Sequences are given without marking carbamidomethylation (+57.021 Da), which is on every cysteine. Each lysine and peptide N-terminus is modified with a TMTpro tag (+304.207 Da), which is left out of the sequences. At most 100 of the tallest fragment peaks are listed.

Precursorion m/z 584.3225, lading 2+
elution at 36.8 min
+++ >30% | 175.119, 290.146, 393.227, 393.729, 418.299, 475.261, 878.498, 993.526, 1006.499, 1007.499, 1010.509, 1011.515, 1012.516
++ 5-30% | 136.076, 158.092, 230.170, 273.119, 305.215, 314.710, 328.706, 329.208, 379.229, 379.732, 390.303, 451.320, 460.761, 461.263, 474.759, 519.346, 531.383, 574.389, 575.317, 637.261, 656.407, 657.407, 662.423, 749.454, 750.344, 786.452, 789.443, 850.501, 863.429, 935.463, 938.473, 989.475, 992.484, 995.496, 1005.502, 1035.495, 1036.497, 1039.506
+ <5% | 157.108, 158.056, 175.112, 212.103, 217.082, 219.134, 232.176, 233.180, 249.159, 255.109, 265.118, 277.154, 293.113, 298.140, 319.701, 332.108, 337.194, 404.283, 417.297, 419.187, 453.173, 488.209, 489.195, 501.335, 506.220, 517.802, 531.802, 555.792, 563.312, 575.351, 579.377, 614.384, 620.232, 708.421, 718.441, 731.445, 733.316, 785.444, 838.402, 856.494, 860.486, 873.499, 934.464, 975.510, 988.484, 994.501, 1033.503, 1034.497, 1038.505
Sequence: LIMSEDR (prob. 99%)
Modifications: only the fixed ones
Elemental formula: C43[13C]7H87N11[15N]2O16S
Mass error: +1.2 ppm
Explained intensity: 33%
Backbone bonds with an ion: 6 of 6
Neutral mass: 1166.630 Da
Specificity: one end was not made by the enzyme
What each peak is: y1 = 175.119, y2 = 290.146, y3 = 419.187, y4 = 506.220, y5 = 637.261, y6 = 750.344, b1 = 418.299, b2 = 531.383, b3 = 662.423, b4 = 749.454, b5 = 878.498, b6 = 993.526, y1-H2O = 157.108, y1-NH3 = 158.092, y2-NH3 = 273.119, y4-H2O = 488.209, y4-NH3 = 489.195, y5-NH3 = 620.232, y6-NH3 = 733.316, b4-H2O = 731.445, b5-H2O = 860.486, b6-H2O = 975.510, a1 = 390.303, a5 = 850.501, parent-H2O^2 = 575.317, internal SED = 332.108, whole tag = 305.215

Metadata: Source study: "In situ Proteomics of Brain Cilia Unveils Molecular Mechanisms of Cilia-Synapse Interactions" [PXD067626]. Material from Mus musculus was analysed. The sample: extract: streptavidin-enriched biotinylated proteins; fraction: fraction 4. The peptides come from proteins digested with trypsin. Fragmentation was done with HCD.